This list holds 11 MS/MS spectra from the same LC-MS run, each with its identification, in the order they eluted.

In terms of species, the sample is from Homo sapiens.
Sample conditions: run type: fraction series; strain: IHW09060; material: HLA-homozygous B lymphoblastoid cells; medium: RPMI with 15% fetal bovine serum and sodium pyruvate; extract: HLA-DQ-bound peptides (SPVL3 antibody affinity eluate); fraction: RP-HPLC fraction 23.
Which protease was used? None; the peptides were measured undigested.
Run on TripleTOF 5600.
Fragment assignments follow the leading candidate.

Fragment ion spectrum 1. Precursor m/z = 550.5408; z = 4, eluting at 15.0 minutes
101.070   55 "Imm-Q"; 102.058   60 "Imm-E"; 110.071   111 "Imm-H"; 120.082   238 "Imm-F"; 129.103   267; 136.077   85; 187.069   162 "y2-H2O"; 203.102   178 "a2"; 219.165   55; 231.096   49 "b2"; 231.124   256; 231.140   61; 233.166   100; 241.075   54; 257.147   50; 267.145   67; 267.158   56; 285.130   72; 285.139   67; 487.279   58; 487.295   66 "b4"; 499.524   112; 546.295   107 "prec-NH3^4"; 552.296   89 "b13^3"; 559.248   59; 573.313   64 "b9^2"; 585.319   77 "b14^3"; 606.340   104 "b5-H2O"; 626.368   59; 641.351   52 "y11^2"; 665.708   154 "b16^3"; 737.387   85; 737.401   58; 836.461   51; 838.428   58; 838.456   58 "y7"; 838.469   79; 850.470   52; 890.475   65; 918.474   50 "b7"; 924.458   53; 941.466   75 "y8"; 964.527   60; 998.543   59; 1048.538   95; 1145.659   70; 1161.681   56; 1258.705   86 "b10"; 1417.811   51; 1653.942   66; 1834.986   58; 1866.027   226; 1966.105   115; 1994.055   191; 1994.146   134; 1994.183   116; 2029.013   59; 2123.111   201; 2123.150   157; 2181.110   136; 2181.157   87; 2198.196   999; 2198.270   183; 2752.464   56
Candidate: TEKKHFFINICHRVLQEG 99%
Precursor error: -3.5 ppm

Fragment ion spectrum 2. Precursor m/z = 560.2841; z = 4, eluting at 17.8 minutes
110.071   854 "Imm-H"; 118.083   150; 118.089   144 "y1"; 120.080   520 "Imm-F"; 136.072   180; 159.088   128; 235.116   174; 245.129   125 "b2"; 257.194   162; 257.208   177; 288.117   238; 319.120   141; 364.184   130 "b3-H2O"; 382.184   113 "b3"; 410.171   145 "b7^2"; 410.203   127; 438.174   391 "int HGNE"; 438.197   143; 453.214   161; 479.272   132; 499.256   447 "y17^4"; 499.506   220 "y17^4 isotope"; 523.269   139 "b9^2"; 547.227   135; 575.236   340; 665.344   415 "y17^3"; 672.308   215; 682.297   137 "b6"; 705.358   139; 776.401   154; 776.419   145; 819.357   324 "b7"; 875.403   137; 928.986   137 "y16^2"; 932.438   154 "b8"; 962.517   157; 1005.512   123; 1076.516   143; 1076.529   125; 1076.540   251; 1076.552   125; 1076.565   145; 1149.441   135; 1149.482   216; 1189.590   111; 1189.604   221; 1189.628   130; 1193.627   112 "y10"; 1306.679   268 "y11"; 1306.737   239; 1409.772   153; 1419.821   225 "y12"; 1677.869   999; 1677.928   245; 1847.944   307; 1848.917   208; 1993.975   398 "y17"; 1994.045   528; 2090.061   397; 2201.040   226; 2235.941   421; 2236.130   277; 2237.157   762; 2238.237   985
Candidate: FPHGNEHLLNWARKEYGAV 90%
Precursor error: -2.6 ppm

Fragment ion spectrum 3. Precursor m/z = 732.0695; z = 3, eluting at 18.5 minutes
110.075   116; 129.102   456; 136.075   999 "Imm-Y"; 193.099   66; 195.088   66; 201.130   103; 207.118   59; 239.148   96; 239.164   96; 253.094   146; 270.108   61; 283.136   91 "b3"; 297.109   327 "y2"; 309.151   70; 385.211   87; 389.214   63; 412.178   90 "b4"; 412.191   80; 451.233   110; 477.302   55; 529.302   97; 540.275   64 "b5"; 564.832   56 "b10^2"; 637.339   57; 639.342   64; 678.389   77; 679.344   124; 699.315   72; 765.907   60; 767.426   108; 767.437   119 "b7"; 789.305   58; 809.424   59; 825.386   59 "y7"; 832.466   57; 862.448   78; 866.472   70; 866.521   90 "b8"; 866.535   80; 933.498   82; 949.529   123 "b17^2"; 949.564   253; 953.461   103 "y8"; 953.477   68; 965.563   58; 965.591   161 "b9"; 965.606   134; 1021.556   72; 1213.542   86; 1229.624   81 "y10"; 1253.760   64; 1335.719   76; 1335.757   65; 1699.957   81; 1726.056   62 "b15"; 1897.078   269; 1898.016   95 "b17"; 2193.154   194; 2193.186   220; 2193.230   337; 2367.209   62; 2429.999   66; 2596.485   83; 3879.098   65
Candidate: GPQEKKVVVYLQKLDTAYD 99%
Precursor error: +8.4 ppm

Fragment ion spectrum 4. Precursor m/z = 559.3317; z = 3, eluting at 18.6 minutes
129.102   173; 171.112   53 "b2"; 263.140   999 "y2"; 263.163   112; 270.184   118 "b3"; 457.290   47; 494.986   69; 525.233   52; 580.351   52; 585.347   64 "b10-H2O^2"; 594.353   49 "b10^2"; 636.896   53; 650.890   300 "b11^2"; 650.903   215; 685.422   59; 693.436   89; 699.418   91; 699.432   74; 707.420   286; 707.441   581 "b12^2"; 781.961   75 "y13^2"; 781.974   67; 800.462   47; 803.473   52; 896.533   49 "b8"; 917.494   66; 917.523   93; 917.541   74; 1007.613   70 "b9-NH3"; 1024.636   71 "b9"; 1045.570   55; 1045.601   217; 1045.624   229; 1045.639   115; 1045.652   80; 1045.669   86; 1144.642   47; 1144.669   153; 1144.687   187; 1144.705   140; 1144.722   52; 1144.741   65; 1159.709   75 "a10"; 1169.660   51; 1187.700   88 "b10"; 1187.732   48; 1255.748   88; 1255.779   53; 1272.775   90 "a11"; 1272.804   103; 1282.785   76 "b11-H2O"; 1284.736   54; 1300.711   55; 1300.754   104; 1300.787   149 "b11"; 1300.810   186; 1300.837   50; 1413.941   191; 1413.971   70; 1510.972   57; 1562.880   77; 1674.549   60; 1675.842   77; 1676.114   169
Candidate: IGVVKNREKYLLPF 99%
Precursor error: -5.3 ppm

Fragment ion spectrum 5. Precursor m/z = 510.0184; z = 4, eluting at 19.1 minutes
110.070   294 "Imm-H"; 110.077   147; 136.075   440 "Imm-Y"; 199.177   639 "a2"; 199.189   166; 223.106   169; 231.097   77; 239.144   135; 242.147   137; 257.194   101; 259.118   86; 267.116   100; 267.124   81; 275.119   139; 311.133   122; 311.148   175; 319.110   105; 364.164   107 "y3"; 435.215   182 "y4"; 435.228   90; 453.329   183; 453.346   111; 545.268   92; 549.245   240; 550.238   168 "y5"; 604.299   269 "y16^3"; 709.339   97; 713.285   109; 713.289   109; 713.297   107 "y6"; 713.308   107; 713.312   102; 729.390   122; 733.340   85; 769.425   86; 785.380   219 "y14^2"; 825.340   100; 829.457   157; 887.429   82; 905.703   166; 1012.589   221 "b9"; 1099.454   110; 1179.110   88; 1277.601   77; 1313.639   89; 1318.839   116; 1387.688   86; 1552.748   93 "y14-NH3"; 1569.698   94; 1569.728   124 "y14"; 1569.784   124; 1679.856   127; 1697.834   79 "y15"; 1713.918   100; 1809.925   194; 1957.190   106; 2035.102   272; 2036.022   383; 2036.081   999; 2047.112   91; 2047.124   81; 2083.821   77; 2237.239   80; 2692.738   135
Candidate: LLIQTATRDLAQYDAAHH 90%
Precursor error: +0.3 ppm

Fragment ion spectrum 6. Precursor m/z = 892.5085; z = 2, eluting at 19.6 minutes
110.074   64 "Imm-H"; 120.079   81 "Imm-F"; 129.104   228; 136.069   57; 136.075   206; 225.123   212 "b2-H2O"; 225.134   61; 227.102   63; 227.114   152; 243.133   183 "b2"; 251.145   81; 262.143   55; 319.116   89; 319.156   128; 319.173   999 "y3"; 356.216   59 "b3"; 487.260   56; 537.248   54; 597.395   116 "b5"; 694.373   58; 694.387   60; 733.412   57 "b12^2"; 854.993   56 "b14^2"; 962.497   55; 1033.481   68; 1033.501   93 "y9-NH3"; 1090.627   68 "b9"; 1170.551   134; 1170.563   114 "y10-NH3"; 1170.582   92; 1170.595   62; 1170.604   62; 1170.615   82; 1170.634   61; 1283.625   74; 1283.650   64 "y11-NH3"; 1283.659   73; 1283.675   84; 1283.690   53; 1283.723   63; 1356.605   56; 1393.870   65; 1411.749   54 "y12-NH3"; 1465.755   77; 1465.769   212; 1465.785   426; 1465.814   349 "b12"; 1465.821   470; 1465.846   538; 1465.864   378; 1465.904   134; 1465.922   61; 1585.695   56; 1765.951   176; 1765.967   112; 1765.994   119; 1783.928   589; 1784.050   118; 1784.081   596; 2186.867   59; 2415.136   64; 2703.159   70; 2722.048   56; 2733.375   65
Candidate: (+42.01)-SILKIHAREIFDSRG 90%
Precursor error: +15.9 ppm

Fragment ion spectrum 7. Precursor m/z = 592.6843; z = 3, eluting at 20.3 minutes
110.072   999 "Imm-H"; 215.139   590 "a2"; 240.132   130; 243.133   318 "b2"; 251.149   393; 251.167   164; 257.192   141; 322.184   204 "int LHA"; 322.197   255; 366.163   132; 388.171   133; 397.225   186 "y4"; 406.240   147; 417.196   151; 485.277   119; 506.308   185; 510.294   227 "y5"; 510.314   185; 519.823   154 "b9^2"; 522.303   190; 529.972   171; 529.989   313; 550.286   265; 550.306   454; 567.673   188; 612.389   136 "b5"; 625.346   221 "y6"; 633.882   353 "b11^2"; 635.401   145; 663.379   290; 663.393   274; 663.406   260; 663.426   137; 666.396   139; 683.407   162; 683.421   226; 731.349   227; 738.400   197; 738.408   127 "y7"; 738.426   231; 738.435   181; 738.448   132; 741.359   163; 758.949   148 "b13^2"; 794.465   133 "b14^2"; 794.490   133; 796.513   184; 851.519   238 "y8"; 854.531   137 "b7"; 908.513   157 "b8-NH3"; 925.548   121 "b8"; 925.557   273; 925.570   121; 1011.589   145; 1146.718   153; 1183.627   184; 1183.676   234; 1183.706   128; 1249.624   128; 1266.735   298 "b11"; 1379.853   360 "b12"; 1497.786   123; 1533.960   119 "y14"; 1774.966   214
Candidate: LEKKLNQALLDLHALG 99%
Precursor error: +0.3 ppm

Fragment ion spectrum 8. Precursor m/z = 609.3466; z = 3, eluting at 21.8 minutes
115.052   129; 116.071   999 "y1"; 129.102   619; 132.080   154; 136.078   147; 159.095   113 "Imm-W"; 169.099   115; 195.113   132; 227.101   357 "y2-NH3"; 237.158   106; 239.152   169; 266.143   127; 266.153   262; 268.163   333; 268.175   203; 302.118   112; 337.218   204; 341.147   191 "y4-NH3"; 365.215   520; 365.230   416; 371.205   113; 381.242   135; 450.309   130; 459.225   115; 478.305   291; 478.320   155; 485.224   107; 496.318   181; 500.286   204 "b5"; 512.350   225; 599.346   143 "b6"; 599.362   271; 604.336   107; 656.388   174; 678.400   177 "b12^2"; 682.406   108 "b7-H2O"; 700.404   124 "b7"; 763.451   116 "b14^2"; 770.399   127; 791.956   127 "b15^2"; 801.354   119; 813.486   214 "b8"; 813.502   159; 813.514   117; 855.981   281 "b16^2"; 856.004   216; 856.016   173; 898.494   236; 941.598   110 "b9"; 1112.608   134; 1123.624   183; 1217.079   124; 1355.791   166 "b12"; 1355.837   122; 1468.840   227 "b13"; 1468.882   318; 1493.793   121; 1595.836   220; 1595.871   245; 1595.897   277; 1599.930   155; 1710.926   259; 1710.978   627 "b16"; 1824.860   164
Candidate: VTKGNVTIKIWDIGGQP 99%
Precursor error: +4.5 ppm

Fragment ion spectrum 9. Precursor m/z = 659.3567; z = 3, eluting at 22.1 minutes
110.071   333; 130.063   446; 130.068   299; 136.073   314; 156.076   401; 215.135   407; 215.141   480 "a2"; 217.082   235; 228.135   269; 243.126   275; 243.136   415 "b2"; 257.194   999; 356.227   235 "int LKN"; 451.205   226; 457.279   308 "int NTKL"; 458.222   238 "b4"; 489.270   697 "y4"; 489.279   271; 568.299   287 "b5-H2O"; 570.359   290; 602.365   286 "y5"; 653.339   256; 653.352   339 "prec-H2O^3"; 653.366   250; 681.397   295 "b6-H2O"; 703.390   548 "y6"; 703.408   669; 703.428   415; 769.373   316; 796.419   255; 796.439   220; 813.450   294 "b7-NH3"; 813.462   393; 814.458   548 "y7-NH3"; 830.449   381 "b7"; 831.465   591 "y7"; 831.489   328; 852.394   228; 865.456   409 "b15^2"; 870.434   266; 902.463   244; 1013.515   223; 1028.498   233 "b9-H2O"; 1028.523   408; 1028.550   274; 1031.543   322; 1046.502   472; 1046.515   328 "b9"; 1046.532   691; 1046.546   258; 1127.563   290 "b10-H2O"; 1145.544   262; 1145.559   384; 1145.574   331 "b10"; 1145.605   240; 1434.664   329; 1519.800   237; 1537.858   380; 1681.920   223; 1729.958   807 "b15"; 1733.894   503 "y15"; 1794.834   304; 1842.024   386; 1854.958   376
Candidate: IENTKLMSEVQTLKNLD 99%
Precursor error: +9.4 ppm

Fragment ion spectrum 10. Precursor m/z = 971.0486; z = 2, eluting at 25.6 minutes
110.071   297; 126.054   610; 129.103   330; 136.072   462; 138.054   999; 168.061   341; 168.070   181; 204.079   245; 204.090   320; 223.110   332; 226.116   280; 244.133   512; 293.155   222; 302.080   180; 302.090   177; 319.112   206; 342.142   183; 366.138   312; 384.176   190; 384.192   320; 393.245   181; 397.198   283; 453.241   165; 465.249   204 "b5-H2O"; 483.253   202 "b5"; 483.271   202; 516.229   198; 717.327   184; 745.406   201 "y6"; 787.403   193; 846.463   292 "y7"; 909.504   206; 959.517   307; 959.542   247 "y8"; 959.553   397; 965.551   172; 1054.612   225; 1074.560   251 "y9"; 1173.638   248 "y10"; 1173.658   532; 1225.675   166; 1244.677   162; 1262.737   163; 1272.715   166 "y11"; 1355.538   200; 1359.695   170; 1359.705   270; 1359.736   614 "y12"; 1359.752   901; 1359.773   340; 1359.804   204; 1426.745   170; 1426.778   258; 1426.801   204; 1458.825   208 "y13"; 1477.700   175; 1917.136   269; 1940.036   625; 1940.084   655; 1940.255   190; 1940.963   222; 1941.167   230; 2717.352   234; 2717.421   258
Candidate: VPTANVSVVDLTCRLEKP 90%
Precursor error: +21.9 ppm

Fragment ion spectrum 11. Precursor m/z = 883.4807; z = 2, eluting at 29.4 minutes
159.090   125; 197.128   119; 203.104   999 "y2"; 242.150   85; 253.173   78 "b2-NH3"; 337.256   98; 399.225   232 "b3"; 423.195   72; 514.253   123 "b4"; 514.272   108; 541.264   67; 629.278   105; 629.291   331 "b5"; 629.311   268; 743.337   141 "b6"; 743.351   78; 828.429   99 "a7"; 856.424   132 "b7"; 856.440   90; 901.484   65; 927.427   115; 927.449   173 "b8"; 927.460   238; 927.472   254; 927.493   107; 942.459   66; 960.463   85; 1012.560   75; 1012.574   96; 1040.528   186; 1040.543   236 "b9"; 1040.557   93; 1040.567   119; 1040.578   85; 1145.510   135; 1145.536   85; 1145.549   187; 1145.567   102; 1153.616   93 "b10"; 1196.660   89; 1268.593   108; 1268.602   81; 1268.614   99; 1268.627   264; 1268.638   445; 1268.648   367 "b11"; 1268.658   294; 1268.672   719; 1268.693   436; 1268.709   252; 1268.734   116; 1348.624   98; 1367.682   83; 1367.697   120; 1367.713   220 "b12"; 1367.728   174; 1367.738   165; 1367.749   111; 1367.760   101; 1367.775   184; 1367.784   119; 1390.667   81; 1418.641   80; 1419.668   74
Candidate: IREDDNIAIIDVPVPS 99%
Precursor error: +11.9 ppm